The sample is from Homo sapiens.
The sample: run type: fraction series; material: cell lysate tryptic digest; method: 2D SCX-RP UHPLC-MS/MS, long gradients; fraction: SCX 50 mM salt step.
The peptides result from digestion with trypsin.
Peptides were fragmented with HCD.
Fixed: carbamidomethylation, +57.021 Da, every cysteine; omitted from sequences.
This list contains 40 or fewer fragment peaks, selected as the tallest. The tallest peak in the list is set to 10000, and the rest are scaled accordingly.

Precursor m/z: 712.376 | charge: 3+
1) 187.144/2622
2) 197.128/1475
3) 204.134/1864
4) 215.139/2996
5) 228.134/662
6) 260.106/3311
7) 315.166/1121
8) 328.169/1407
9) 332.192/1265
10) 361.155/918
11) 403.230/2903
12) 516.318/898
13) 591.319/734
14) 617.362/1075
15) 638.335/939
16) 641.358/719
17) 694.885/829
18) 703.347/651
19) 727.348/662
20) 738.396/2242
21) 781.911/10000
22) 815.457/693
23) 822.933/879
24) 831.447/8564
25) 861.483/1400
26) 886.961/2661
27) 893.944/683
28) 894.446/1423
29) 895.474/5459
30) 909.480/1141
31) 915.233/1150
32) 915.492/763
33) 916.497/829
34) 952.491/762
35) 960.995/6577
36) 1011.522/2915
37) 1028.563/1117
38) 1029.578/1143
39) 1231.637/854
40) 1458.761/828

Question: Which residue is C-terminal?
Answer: K, lysine.

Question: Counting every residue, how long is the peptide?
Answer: 19 residues in total.

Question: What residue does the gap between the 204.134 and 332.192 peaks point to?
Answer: A gap of 128.058 fits glutamine (Q), residue mass 128.059.

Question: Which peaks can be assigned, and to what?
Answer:
204.134 → y2 +GK
332.192 → y3 +Q
403.230 → y4 +A
516.318 → y5 +I
617.362 → y6 +T
861.483 → y8 +PF
638.335 → y11++ +Q(deam)RE
694.885 → y12++ +L
738.396 → y13++ +S
781.911 → y14++ +S
831.447 → y15++ +V
895.474 → y16++ +Q
960.995 → y17++ +M
1011.522 → y18++ +T
215.139 → b2 +LT
315.166 → y3-NH3
1458.761 → y13-NH3
822.933 → y15-NH3++
886.961 → y16-NH3++
952.491 → y17-NH3++
197.128 → b2-H2O
328.169 → b3-H2O
187.144 → a2
228.134 → int. QV
260.106 → int. MQ
361.155 → int. TMQ

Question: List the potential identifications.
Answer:
#1 LTMQVSSLQ(deam)REPFTIAQGK (confidence 99%)

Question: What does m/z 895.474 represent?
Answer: The identity of the m/z 895.474 peak is y16++: the last 16 residues (QVSSLQREPFTIAQGK), charge 2+.

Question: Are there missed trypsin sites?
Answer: The count is 1, after R10.